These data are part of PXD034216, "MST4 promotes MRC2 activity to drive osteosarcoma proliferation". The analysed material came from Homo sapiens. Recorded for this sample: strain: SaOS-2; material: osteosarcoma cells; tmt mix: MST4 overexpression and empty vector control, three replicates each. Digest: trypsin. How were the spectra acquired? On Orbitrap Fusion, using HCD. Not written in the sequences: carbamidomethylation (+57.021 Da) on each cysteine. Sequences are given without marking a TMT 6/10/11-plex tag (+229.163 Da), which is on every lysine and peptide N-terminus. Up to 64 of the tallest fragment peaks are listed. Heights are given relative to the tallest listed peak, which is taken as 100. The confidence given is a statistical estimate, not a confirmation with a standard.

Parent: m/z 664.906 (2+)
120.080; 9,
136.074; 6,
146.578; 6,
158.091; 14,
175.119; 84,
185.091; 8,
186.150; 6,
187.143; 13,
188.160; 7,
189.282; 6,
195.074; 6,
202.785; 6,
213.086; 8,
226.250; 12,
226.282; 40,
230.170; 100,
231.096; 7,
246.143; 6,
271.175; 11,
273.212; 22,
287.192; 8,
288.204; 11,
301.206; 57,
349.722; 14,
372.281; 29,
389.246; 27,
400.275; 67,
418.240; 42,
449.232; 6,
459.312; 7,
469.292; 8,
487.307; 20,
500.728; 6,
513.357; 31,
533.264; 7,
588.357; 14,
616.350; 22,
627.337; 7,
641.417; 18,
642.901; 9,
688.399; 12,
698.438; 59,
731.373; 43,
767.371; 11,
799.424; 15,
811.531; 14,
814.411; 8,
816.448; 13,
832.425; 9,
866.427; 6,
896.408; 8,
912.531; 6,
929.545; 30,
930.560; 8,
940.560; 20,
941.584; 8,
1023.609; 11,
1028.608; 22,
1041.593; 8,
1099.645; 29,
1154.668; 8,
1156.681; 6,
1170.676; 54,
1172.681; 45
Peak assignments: 175.12 = y_1 +R, 288.20 = y_2 +L, 389.25 = y_3 +T, 688.40 = y_6 +GLE, 816.45 = y_7 +Q, 929.55 = y_8 +I, 1028.61 = y_9 +V, 301.21 = b_1 +A, 400.28 = b_2 +V, 513.36 = b_3 +I, 641.42 = b_4 +Q, 698.44 = b_5 +G, 811.53 = b_6 +L, 940.56 = b_7 +E, 158.09 = y_1-NH3, 271.18 = y_2-NH3, 799.42 = y_7-NH3, 1023.61 = b_8-H2O, 273.21 = a_1, 372.28 = a_2, 213.09 = ET-H2O internal, 231.10 = ET internal, 230.17 = intact tag
Leading candidate: AVIQGLETLR
Est. probability: 0.99
Next best: nothing close
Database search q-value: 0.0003 | Protein: Kinesin light chain 2 (KLC2, Q9H0B6) | Position in protein: 23-32 | Measured neutral mass: 1327.797 Da